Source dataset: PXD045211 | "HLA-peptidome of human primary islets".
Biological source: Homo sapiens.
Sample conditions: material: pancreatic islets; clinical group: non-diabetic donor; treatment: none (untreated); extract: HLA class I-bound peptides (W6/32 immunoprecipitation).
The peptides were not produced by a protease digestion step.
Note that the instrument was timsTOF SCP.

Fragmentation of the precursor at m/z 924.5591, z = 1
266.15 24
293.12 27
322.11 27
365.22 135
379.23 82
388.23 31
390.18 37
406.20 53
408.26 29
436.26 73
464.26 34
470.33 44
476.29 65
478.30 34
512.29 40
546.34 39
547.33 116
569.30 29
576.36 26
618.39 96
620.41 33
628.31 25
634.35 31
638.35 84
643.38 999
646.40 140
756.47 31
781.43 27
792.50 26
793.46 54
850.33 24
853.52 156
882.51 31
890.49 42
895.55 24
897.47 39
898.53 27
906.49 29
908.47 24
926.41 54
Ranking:
1) APLPPAVFL (prob. 99%)
Modifications: none
Intensity explained: 67%
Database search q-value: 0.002
From protein: Farnesyl pyrophosphate synthase (FDPS, P14324)
Species: Homo sapiens
Measured neutral mass: 923.552 Da
Peak labels: 266.15 is internal PPA, 365.22 is internal PPAV, 379.23 is b(4), 476.29 is b(5), 512.29 is internal PPAVF, 546.34 is y(5), 547.33 is b(6), 618.39 is a(7), 643.38 is y(6), 646.40 is b(7), 756.47 is y(7), 793.46 is b(8), 853.52 is y(8)